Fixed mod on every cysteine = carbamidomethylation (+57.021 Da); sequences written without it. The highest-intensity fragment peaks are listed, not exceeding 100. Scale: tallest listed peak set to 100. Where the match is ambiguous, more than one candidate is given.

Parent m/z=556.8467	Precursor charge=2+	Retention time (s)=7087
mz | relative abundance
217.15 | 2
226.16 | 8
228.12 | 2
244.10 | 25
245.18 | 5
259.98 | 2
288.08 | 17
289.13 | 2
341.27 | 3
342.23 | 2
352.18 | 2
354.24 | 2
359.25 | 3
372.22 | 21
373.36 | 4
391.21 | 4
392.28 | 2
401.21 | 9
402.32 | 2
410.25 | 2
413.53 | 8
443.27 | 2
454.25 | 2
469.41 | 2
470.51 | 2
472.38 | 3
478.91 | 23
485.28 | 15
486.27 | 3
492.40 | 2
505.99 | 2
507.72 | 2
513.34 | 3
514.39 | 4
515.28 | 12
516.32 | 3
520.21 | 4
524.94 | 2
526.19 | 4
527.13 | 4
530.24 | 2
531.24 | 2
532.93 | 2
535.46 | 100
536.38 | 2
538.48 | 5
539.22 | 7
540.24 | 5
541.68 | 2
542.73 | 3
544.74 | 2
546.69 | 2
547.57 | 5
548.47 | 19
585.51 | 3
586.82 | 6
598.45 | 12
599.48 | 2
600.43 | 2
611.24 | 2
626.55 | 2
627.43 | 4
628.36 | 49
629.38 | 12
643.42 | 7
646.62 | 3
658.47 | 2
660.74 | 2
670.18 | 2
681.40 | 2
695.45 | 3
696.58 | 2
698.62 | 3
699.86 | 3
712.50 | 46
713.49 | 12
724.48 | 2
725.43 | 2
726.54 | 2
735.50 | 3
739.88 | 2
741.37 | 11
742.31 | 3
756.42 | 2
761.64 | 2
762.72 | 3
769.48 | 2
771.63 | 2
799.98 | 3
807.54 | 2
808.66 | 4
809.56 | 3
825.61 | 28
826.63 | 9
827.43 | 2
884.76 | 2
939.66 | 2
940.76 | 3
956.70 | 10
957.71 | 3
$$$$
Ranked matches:
- [Carbamyl]-LMINLLKPK [90%]
Modified residues: carbamylation on the N-terminus; Chemical formula: C51H93N13O12S; Calculated monoisotopic mass: 1111.6787 Da; Precursor mass error: +0.1 ppm; Intensity explained: 53%; Backbone bonds with an ion: 7 of 8; Protein: Ribonuclease J2 (rnjB, O31760)
Assignments:
y2+ 244.10
y3+ 372.22
y4+ 485.28
y5+ 598.45
y6+ 712.50
y7+ 825.61
y7++ 413.53
y8+ 956.70
y8++ 478.91
b2+ 288.08
b3+ 401.21
b4+ 515.28
b5+ 628.36
b6+ 741.37
y2-H2O+ 226.16
y3-H2O+ 354.24
y6-NH3+ 695.45
b3+ isotope 402.32
y4+ isotope 486.27
b4+ isotope 516.32
y5+ isotope 599.48
b5+ isotope 629.38
y6-NH3+ isotope 696.58
y6+ isotope 713.49
b6+ isotope 742.31
y7+ isotope 826.63
y8+ isotope 957.71

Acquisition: The biological material was derived from Bacillus subtilis subsp. subtilis str. 168. Conditions of this sample: strain: 168 trp+; material: cells; extract: Lys-C digest; method: LTQ Orbitrap Elite, CID. Fragmentation | CID. Fragment tolerance: 0.5 m/z.